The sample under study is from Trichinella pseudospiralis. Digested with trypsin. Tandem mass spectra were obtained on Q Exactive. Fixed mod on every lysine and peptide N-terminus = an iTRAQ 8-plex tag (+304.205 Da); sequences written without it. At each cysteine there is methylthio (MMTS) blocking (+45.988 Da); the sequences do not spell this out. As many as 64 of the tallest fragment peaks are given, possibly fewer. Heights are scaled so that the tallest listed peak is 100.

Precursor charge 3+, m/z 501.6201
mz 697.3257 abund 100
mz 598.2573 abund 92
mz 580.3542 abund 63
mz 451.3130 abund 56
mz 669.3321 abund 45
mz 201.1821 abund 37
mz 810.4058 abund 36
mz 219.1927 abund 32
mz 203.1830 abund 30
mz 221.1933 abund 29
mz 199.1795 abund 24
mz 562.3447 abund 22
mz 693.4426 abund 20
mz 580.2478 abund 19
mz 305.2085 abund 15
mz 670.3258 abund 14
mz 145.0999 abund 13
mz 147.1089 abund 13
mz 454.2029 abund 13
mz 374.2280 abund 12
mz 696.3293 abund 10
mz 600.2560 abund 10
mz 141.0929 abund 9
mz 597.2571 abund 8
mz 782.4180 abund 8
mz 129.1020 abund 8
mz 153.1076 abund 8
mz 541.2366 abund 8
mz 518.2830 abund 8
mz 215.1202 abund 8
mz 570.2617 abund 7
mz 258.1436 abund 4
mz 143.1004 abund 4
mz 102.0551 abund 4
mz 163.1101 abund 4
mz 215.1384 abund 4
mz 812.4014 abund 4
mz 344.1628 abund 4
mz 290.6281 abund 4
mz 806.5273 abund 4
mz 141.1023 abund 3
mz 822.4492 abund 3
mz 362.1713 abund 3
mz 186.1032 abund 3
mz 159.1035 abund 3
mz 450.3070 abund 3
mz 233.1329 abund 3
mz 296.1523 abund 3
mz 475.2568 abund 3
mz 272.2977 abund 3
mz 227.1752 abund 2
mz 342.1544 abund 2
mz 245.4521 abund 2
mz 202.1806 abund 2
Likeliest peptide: CSGVLIEK (99%)
PTMs: only the fixed ones
Elemental formula: C51[13C]14H115N15[15N]2O18S2
Monoisotopic mass: 1501.8458 Da
Precursor mass error: -4.9 ppm
Bond coverage: 7 of 7
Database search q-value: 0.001
Precursor neutral mass: 1501.838 Da
Fragment assignments:
102.06	imm. E
199.18	internal-LI-CO
227.18	internal-LI
305.21	cleaved tag
451.31	y1
454.20	b1
541.24	b2
562.34	y2-H2O
570.26	a3
580.25	b3-H2O
580.35	y2
598.26	b3
669.33	a4
693.44	y3
697.33	b4
782.42	a5
806.53	y4
810.41	b5